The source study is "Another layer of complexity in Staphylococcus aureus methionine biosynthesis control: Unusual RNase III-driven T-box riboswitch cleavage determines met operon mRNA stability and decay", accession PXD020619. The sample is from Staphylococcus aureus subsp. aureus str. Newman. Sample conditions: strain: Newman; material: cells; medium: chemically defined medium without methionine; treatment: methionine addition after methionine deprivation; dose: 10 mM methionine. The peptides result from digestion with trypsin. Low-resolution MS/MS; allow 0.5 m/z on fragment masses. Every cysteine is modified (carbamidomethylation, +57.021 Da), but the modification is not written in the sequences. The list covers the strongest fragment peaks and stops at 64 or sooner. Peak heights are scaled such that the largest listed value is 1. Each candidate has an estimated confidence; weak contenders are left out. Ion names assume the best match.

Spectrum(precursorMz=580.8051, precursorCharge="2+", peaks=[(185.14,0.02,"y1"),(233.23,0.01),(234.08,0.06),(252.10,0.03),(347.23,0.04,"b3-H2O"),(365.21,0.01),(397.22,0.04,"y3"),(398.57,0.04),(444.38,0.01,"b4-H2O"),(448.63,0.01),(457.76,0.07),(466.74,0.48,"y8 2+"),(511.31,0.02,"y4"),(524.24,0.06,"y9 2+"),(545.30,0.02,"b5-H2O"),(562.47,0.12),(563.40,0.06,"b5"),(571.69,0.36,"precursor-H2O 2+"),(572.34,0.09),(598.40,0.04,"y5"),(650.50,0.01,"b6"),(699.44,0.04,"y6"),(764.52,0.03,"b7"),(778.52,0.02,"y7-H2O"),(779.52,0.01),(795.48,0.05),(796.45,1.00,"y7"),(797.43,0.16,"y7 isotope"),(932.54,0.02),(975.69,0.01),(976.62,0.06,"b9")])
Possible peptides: {"IDK(+8.01)PTSNPDR(+10.01)": "confident"}
Modified residues: a heavy SILAC label on K3 and a heavy SILAC label on R10
Calculated monoisotopic mass: 1159.5952 Da
Bond coverage: 8 of 9
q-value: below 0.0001
Protein: Translation initiation factor IF-2 (infB, A6QGG8)
Observed mass: 1159.596 Da